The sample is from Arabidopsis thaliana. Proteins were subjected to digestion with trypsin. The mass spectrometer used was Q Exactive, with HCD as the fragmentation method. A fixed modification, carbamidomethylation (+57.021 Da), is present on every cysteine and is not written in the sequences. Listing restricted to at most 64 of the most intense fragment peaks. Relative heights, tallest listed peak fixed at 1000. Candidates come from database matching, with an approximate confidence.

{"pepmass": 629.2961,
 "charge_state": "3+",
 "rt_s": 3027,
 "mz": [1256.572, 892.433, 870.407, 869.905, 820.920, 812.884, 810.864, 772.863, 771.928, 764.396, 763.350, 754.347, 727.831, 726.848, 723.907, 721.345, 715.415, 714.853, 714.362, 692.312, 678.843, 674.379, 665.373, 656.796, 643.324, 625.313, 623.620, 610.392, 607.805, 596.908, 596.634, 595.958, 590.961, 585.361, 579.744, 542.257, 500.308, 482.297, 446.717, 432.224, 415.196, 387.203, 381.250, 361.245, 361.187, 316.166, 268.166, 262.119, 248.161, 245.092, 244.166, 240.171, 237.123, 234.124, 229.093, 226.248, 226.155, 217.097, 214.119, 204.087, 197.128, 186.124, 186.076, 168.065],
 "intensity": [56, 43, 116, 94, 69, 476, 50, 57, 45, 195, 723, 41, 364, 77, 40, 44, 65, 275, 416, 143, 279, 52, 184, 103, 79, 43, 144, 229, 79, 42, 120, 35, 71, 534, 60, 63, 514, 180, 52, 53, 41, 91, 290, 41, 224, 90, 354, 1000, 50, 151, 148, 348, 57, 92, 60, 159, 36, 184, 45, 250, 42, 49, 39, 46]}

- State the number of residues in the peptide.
  Length: 16 residues.

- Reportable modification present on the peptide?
  Yes, the peptide is modified: phosphorylation on S9 and phosphorylation on S14.

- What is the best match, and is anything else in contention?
  FNVAAAPRS(ph)PERVS(ph)PK (confidence 99%)

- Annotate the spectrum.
  int. NV-28 (186.12), int. NV (214.12), y2-18 (226.16), a2 (234.12), y2 (244.17), b2-17 (245.09), b2 (262.12), b3 (361.19), b4-17 (415.20), b4 (432.22), y7^2+ (446.72), y14^3+ (542.26), precursor-98^3+ (596.63), y10-98^2+ (607.81), precursor-17^3+ (623.62), y11-98^2+ (643.32), y10^2+ (656.80), y12-98^2+ (678.84), y11^2+ (692.31), y13-98^2+ (714.36), y12^2+ (727.83), y13-18^2+ (754.35), y13^2+ (763.35), y14^2+ (812.88), y15-98^2+ (820.92), y15^2+ (869.91), y15^2+ M+1 (870.41), y7 (892.43)